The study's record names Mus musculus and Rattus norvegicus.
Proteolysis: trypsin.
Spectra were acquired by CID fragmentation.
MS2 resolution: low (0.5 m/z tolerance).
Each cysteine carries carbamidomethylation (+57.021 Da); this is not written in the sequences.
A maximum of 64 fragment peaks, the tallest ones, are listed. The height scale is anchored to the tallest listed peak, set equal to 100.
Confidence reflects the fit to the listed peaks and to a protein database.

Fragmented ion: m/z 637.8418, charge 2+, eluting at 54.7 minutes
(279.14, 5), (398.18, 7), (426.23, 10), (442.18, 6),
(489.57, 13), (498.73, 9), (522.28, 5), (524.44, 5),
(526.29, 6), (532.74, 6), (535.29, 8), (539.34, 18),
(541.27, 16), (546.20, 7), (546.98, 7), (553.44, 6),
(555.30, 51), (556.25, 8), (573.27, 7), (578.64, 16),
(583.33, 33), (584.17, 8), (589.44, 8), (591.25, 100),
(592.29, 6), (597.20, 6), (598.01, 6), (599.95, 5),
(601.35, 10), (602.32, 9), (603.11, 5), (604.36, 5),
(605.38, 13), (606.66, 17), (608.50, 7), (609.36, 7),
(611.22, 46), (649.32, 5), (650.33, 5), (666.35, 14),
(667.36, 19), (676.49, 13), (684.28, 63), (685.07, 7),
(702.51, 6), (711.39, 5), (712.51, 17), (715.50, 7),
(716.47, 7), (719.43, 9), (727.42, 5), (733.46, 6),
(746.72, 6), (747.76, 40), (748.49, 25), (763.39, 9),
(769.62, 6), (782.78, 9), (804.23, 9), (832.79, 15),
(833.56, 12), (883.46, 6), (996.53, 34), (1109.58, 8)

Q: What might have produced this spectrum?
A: LLSQNQPSQIF
How sure: almost certain, 99%
Also possible: nothing close

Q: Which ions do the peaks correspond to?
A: 279.14 [y2], 442.18 [b4], 539.34 [b5-NH3], 573.27 [y5-H2O], 591.25 [y5], 592.29 [y5 iso1], 666.35 [b6-H2O], 667.36 [b6-NH3], 684.28 [b6], 719.43 [y6], 763.39 [b7-H2O], 996.53 [b9], 1109.58 [b10]